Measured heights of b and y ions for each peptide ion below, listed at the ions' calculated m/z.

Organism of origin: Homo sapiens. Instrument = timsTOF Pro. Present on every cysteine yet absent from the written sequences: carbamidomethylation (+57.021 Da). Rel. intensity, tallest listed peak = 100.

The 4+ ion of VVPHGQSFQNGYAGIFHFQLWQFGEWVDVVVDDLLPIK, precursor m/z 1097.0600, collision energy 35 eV
260.197 72 y2 | 357.250 100 y3 | 470.334 47 y4 | 698.445 46 y6 | 813.472 57 y7
912.540 57 y8 | 920.450 62 b17 2+ | 1011.608 18 y9 | 1110.677 8 y10 | 1225.704 57 y11
1271.624 59 b22 2+

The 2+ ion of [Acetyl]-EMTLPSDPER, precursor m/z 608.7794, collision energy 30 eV
401.214 98 y3 | 516.241 85 y4 | 614.285 91 b5 | 701.317 43 b6 | 816.344 100 b7
1042.440 22 b9

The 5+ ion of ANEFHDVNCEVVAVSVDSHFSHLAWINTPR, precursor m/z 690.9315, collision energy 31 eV
464.201 55 b8 2+ | 487.262 61 y4 | 544.217 32 b9 2+ | 600.346 31 y5 | 608.738 100 b10 2+
658.272 41 b11 2+ | 671.357 10 y11 2+ | 714.284 33 b6 | 739.886 30 y12 2+ | 783.402 26 y13 2+
786.426 22 y6 | 813.353 66 b7 | 840.916 53 y14 2+ | 857.463 66 y7 | 890.450 25 y15 2+
927.396 51 b8 | 933.966 36 y16 2+ | 970.547 15 y8 | 983.500 24 y17 2+ | 1019.019 65 y18 2+
1068.553 25 y19 2+ | 1087.426 35 b9 | 1216.469 4 b10 | 1315.537 28 b11 | 1341.706 21 y11

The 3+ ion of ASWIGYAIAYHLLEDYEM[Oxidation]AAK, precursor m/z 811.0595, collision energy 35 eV
289.187 60 y3 | 345.156 100 b3 | 515.261 42 b5 | 678.325 65 b6 | 843.355 58 y7
987.469 74 y17 2+

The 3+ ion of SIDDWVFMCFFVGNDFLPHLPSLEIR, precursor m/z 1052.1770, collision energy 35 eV
482.782 15 y8 2+ | 617.257 68 b5 | 714.414 42 y6 | 716.325 25 b6 | 804.431 48 y14 2+
927.499 100 y16 2+ | 964.557 34 y8 | 994.434 35 b8 | 1001.033 36 y17 2+ | 1220.103 90 y20 2+
1221.058 73 b20 2+

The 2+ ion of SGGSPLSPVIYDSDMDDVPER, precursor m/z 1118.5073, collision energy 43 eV
401.214 100 y3 | 499.251 59 b6 | 586.283 28 b7 | 895.488 93 b10 | 1058.552 61 b11
1178.463 36 y10 | 1341.526 30 y11

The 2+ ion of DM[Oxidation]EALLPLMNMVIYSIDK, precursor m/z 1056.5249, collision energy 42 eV
263.070 43 b2 | 375.224 43 y3 | 392.112 51 b3 | 462.256 32 y4 | 463.149 61 b4
576.233 40 b5 | 625.319 52 y5 | 689.317 100 b6 | 738.403 78 y6 | 786.370 33 b7
968.512 15 y8 | 1213.596 44 y10 | 1423.732 32 y12 | 1536.816 24 y13